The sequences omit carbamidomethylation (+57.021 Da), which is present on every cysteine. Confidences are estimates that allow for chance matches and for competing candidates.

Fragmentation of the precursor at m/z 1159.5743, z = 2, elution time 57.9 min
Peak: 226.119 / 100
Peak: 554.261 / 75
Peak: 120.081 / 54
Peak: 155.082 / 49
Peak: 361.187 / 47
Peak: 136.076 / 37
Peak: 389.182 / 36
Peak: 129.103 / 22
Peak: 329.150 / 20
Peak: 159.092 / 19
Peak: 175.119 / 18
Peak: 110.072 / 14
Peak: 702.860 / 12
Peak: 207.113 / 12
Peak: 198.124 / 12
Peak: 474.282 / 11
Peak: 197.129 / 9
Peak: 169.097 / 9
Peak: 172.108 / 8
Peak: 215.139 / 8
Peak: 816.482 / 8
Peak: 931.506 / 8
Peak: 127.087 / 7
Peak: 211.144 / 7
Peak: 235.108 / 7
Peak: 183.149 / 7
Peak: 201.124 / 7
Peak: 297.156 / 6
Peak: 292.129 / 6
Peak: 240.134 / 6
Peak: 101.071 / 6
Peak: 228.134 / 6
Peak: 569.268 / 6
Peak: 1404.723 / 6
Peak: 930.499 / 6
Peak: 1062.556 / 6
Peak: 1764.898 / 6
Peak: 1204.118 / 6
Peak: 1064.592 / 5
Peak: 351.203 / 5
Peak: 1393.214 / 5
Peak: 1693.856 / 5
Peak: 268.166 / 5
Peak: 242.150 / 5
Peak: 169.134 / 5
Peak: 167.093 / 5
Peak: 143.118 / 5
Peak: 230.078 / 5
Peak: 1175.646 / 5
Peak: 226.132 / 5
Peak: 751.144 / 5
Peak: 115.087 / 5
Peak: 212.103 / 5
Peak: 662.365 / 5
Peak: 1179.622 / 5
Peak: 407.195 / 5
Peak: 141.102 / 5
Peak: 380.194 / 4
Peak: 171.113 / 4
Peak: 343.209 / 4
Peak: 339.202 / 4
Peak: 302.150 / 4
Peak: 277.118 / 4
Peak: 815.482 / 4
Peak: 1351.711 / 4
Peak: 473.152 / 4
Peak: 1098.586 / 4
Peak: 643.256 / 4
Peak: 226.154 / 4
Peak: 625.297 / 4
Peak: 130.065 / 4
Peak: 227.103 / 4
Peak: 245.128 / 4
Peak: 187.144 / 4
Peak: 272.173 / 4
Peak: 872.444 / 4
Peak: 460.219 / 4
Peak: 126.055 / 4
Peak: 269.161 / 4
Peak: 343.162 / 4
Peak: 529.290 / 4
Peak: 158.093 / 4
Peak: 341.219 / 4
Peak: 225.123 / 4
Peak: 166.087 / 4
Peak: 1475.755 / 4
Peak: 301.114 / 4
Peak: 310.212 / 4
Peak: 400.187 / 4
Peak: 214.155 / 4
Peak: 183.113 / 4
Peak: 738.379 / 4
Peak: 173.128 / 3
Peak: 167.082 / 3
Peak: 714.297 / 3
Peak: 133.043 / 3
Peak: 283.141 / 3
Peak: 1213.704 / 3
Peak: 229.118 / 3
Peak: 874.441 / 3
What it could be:
1) AAFPGLTVGHLDTALNDAPGAYF, 0.50
Peak identities:
- 110.07: immonium H
- 115.09: a2
- 120.08: immonium F
- 136.08: immonium Y
- 166.09: y1
- 226.12: internal-APG
- 268.17: internal-PGL
- 292.13: internal-GAY
- 297.16: internal-APGA
- 301.11: internal-NDA
- 302.15: internal-FPG
- 329.15: y2
- 343.16: internal-LND
- 389.18: internal-PGAY
- 400.19: y3
- 554.26: y5
- 625.30: y6
- 874.44: b18-NH3 2+
- 1064.59: b11
- 1179.62: b12
- 1351.71: b14
- 1693.86: b17
- 1764.90: b18

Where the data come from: Taxon: Macrostomum lignano. Recorded for this sample: strain: DV1. The digesting enzyme was trypsin. Data were collected with HCD fragmentation on Q Exactive.